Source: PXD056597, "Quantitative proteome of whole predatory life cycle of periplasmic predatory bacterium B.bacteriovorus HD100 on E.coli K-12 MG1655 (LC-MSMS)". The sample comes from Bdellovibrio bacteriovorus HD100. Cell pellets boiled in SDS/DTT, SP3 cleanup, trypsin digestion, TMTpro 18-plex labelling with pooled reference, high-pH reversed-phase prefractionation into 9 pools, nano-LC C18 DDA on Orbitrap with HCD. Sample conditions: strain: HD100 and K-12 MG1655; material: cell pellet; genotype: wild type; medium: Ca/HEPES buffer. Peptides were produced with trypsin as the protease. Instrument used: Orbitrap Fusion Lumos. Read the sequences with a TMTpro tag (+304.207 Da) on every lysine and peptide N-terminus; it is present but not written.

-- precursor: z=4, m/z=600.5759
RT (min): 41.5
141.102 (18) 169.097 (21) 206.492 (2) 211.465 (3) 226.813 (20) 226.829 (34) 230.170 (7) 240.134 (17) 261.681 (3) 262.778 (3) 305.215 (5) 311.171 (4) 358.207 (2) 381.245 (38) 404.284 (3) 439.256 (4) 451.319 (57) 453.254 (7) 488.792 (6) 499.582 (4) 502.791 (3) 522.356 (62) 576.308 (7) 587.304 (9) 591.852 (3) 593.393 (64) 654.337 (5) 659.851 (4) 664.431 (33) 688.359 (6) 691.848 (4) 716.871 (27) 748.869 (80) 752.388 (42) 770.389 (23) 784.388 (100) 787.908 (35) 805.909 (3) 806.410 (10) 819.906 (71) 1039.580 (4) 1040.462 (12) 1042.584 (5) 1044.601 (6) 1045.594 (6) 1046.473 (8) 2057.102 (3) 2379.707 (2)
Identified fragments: 451.319 y1 +K; 522.356 y2 +A; 261.681 y2++; 593.393 y3 +A; 664.431 y4 +A; 381.245 y5++ +P; 404.284 b1 +V; 453.254 b5++; 502.791 b6++ +V; 576.308 b7++ +M[+15.9949]; 691.848 b10++ +SSG; 748.869 b12++ +GG; 784.388 b13++ +A; 819.906 b14++ +A; 654.337 b9-H2O++; 141.102 int(AP-CO); 169.097 int(AP); 240.134 int(AAP); 311.171 int(AAPA); 305.215 cleaved tag
Putative IDs:
  VTREDVM[+15.9949]SSGGGAAPAAAK - 0.99
Modified residues: oxidation on M7; Molecular formula: C88[13C]14H173N25[15N]4O34S; Calculated mass: 2398.2772 Da; Precursor mass error: -1.1 ppm; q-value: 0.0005; Neutral mass: 2398.274 Da